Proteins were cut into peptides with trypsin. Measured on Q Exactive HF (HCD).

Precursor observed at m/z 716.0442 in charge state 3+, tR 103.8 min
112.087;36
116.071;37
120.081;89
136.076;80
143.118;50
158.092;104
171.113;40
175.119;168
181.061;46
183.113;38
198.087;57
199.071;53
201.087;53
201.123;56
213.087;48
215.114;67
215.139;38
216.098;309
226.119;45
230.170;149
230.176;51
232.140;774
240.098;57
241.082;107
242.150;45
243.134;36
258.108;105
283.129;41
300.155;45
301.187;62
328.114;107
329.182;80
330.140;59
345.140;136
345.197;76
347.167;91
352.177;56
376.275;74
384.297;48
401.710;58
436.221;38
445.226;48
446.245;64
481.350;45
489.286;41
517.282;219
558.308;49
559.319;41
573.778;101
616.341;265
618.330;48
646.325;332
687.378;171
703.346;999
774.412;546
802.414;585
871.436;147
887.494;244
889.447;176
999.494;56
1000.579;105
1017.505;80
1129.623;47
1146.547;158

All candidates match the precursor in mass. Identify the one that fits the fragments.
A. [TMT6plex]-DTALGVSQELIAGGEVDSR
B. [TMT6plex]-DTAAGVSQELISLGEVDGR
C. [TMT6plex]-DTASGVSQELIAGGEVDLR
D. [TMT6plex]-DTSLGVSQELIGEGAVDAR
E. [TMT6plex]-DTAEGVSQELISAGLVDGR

[TMT6plex]-DTAEGVSQELISAGLVDGR (E).

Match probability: 0.99
Ion assignments:
immonium R-NH3 112.087
GL-CO internal 143.118
y1-NH3 158.092
GL internal 171.113
y1 175.119
IS-H2O internal 183.113
SQ-H2O internal 198.087
AE internal 201.087
IS internal 201.123
y2-NH3 215.114
EL-CO internal 215.139
SQ internal 216.098
whole tag 230.170
y2 232.140
QE-H2O internal 240.098
AGL internal 242.150
EL internal 243.134
QE internal 258.108
ISAG internal 329.182
y3-NH3 330.140
SQE internal 345.140
b1 345.197
y3 347.167
b2 446.245
a3 489.286
b3 517.282
y5 559.319
y6 616.341
a4 618.330
b4 646.325
y7 687.378
b5 703.346
y8 774.412
b6 802.414
b7-H2O 871.436
y9 887.494
b7 889.447
b8-H2O 999.494
y10 1000.579
b8 1017.505
y11 1129.623
b9 1146.547